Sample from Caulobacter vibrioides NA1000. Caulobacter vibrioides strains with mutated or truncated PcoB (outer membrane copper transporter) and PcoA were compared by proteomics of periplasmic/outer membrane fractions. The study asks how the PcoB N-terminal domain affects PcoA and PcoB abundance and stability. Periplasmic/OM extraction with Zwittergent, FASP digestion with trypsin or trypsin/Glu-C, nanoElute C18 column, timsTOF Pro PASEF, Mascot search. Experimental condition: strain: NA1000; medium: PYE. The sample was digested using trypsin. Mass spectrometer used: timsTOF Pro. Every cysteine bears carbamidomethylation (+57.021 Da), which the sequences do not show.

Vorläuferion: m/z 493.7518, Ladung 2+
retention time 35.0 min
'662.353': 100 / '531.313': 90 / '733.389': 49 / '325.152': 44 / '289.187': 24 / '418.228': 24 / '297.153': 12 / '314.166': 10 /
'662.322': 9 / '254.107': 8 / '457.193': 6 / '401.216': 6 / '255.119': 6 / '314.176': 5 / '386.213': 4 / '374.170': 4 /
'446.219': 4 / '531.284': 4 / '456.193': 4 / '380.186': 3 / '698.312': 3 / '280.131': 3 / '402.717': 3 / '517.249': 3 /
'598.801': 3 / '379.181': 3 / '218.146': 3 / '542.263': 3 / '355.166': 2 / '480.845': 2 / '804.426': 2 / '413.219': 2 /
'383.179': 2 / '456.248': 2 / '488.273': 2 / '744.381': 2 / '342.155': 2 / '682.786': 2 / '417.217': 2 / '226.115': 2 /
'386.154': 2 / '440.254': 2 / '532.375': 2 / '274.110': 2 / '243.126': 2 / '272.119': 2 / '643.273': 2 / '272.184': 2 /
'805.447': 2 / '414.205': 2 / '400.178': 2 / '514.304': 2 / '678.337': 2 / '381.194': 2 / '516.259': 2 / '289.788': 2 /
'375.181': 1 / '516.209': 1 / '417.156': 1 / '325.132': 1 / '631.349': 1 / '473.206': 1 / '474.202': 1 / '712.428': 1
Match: (-17.03)-QAAAMLEAAK
Match confidence: 0.99
Monoisotopic mass: 985.4903 Da; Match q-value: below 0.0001; Protein match: ATP synthase subunit b (atpF, Q9AB66); Precursor neutral mass: 985.489 Da; Order not fixed by the main ion series: Q1-A2, A8-K10
Peak identities: {"y3": 289.187, "y4": 418.228, "y5": 531.313, "y6": 662.353, "y7": 733.389, "y8": 804.426, "y8++": 402.717, "b4": 325.152, "b5": 456.193, "b7": 698.312, "a3": 226.115, "a4": 297.153}